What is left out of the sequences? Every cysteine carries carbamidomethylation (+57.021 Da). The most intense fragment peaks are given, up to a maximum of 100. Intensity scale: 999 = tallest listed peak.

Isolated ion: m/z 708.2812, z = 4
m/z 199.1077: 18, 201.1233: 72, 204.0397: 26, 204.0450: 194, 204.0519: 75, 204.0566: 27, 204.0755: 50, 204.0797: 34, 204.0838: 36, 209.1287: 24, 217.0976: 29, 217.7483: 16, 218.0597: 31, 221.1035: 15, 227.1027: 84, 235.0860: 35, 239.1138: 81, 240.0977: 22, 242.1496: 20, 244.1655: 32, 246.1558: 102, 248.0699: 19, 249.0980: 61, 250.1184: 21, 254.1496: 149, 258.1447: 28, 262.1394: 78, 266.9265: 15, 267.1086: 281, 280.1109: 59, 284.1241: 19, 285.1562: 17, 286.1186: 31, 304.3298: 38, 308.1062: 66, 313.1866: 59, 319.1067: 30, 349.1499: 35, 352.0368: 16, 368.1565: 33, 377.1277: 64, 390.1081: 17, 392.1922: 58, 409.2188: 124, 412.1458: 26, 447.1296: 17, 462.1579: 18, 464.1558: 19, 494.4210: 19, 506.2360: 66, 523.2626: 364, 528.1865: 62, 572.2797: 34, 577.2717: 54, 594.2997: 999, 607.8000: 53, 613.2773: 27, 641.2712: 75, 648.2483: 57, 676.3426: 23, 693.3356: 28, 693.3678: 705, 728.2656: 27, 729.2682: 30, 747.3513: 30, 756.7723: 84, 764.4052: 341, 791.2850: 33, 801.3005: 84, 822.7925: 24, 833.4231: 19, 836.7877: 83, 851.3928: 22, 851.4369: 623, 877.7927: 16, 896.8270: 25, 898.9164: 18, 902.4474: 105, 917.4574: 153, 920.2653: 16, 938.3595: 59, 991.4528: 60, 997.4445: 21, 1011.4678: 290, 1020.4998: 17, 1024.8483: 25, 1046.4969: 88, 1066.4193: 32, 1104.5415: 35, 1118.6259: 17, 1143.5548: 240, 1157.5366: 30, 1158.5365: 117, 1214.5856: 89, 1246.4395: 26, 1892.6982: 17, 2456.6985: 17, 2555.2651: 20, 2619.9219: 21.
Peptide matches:
#1 HETCLCHQGGDCGCFCSAVANYAR - 0.99
Modifications: only the fixed ones
Mass error: +0.8 ppm
Bonds covered: 19 of 23
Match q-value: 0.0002
Precursor neutral mass: 2829.096 Da
Ion assignments: y2 = 246.16 | y3 = 409.22 | y4 = 523.26 | y5 = 594.30 | y6 = 693.37 | y7 = 764.41 | y8 = 851.44 | y9 = 1011.47 | y9²⁺ = 506.24 | y10 = 1158.54 | b2 = 267.11 | b3 = 368.16 | b4 = 528.19 | b5 = 641.27 | b6 = 801.30 | b7 = 938.36 | b8 = 1066.42 | b11²⁺ = 648.25 | b12²⁺ = 728.27 | b13²⁺ = 756.77 | b14²⁺ = 836.79 | y3-NH3 = 392.19 | y5-NH3 = 577.27 | y6-NH3 = 676.34 | y8-H2O = 833.42 | b2-H2O = 249.10 | b17-H2O²⁺ = 1024.85 | a2 = 239.11 | a5 = 613.28 | internal CG = 218.06 | internal AVA = 242.15 | internal CS = 248.07 | internal SAV = 258.14 | internal CF-CO = 280.11 | internal VAN = 285.16 | internal CF = 308.11 | internal CSA = 319.11 | internal ANY = 349.15 | internal GGDC = 390.11
Another precursor seems to contribute: VTAPEGLQDEIDK [z=2] - b2 = 201.12 | y2 = 262.14 | y6 = 747.35 | y8 = 917.46 | y9 = 1046.50 | y10 = 1143.55 | y11 = 1214.59

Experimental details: Proteolysis was carried out with trypsin. Analysis was carried out on Q Exactive.